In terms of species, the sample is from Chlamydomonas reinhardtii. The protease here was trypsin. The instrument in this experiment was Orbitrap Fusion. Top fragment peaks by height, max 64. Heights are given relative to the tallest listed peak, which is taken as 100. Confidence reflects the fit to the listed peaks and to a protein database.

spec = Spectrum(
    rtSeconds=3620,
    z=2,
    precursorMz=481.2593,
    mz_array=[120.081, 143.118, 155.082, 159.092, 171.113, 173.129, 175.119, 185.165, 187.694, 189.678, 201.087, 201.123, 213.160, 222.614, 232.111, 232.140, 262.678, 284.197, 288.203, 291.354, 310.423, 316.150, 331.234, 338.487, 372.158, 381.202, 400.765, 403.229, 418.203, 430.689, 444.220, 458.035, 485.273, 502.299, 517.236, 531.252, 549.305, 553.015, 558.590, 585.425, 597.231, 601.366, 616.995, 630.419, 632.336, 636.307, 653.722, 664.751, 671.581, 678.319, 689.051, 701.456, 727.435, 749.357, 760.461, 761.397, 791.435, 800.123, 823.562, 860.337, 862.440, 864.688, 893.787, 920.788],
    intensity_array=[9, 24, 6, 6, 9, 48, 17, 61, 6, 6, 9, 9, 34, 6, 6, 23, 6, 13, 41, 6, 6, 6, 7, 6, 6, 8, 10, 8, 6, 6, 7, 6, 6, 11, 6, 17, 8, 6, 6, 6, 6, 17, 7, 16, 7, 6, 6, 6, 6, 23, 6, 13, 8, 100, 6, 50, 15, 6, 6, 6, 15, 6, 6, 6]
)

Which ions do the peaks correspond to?
imm F at 120.081, y1 at 175.119, a2 at 185.165, b2 at 213.160, y4++ at 222.614, y2 at 232.140, b3 at 284.197, y4 at 444.220, y5 at 531.252, y6 at 678.319, y7 at 749.357, y8 at 862.440

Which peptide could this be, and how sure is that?
VLAFSPDGR - very strong